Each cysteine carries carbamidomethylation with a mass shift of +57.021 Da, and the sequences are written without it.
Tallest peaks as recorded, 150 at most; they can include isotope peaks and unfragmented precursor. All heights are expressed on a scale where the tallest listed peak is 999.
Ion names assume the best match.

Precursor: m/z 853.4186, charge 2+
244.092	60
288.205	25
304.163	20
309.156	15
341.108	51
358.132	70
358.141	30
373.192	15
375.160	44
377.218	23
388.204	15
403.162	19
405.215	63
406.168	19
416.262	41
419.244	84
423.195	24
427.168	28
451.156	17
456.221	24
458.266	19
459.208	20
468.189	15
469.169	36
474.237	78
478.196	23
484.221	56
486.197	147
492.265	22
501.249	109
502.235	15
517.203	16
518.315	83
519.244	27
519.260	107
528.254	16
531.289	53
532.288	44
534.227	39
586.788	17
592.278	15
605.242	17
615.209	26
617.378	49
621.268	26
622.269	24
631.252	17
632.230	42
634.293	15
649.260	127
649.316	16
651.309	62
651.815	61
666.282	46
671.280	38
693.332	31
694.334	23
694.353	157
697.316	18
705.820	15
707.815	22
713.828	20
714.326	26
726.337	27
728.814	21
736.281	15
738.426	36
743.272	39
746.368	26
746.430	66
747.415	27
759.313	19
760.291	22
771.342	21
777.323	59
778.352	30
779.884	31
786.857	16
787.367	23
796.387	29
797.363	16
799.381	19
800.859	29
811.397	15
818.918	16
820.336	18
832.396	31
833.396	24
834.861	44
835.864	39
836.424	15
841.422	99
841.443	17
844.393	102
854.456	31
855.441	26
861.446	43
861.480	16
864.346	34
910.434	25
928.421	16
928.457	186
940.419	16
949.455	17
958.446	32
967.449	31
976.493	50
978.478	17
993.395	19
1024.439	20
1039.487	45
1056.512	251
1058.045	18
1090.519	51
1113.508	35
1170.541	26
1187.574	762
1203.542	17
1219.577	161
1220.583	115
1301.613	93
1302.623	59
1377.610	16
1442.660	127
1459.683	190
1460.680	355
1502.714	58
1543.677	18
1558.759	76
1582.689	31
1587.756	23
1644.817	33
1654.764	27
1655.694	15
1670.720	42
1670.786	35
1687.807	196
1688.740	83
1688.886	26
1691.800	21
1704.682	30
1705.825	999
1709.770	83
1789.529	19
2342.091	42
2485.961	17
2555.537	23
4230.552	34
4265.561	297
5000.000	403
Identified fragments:
  419.244 y3
  518.315 y4
  617.378 y5
  746.430 y6
  861.446 y7
  976.493 y8
  1090.519 y9
  1187.574 y10
  1301.613 y11
  651.309 y11++
  1459.683 y13
  1558.759 y14
  779.884 y14++
  304.163 b3
  405.215 b4
  519.260 b5
  1170.541 y10-NH3
  693.332 y12-NH3++
  1442.660 y13-NH3
  501.249 b5-H2O
  502.235 b5-NH3
  377.218 a4
  844.393 parent-H2O++
  1705.825 parent
  651.815 y11++ isotope
  1302.623 y11 isotope
Proposed peptide: FVGTNPNDDEVVLMR
Probability correct: 0.99
Other candidates: none
Calculated mass: 1704.8141 Da; Share of listed intensity explained: 37%; Bond coverage: 12 of 14

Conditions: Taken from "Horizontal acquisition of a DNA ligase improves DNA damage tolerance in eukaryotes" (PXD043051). Species: Adineta vaga. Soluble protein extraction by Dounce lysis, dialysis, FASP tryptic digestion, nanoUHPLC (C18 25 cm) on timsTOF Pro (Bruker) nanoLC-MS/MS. Experimental condition: material: whole animal soluble protein extract. The proteins were cleaved with trypsin. Source instrument: timsTOF Pro.